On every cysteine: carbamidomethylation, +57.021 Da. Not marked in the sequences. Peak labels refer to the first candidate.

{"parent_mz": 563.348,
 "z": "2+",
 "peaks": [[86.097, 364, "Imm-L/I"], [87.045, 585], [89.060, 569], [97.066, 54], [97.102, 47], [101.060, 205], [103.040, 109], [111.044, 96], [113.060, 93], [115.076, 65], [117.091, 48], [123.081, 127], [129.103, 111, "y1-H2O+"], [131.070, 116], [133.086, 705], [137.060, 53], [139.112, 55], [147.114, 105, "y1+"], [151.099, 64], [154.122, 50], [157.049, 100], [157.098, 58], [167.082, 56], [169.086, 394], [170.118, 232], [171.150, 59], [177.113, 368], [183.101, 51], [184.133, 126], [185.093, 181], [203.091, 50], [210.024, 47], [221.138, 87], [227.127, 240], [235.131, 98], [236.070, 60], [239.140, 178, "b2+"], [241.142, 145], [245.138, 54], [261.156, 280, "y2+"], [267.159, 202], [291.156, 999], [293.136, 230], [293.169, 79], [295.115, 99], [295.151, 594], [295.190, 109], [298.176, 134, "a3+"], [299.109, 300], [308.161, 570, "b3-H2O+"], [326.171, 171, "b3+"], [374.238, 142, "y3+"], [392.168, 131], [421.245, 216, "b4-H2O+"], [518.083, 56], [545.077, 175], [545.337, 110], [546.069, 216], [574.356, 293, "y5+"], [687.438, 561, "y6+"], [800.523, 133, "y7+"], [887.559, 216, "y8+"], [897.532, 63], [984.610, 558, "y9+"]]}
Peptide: [Formyl]-IPSILSLINK
Match confidence: 0.90
Theoretical neutral mass: 1124.6805 Da; Intensity explained: 31%; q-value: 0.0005

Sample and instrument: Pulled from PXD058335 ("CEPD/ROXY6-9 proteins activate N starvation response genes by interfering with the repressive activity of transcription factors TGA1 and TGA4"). Organism(s): Arabidopsis thaliana. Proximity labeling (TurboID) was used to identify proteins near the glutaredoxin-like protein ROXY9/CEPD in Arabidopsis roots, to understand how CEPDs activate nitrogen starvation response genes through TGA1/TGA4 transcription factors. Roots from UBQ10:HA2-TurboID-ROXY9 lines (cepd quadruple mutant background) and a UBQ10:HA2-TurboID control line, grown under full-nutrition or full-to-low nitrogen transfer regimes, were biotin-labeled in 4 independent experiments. Digested with trypsin. MS used: Q Exactive HF. Peaks come from MaxQuant's processed lists, in which most multiply charged fragments are given as 1+.